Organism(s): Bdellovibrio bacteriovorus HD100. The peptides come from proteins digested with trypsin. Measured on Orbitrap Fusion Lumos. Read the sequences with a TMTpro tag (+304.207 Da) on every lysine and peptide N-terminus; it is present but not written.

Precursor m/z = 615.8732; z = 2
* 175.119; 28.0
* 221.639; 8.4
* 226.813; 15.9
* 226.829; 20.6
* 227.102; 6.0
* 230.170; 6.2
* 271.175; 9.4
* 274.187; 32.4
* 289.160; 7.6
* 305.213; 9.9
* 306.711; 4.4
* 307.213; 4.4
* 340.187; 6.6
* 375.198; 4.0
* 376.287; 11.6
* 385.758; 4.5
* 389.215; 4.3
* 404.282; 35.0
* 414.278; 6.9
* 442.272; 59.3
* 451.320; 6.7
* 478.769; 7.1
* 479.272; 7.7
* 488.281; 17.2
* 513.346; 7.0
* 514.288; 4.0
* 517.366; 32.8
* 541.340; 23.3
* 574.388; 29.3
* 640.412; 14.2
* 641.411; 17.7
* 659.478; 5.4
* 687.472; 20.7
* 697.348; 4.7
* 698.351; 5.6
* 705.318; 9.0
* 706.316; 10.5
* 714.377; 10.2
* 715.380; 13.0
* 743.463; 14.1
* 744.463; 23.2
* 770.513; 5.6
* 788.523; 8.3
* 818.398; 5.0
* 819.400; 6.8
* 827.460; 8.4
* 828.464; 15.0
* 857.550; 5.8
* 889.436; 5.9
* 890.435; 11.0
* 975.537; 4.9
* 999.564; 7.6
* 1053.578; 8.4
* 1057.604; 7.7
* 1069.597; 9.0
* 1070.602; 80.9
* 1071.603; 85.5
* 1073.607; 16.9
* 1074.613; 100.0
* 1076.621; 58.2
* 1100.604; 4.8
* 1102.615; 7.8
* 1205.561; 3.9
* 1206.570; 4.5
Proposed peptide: VLPEIAER [98%]
Modifications: only the fixed ones | Chemical formula: C49[13C]7H96N12[15N]2O16 | Calculated mass: 1229.7304 Da | Explained intensity: 17% | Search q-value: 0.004 | Taxon: Bdellovibrio bacteriovorus | Measured neutral mass: 1229.732 Da
Assigned peaks: 404.282 b1, 517.366 b2, 175.119 y1, 488.281 y4, 743.463 b4, 376.287 a1, 714.377 y6, 305.213 intact tag, 827.460 y7, 697.348 y6-17, 375.198 y3
Likely co-fragmented peptide: HVVWEALSNDDVR (3+, m/z 615.33): 274.187 y2, 389.215 y3, 541.340 b2, 640.412 b3, 705.318 y6, 818.398 y7, 889.436 y8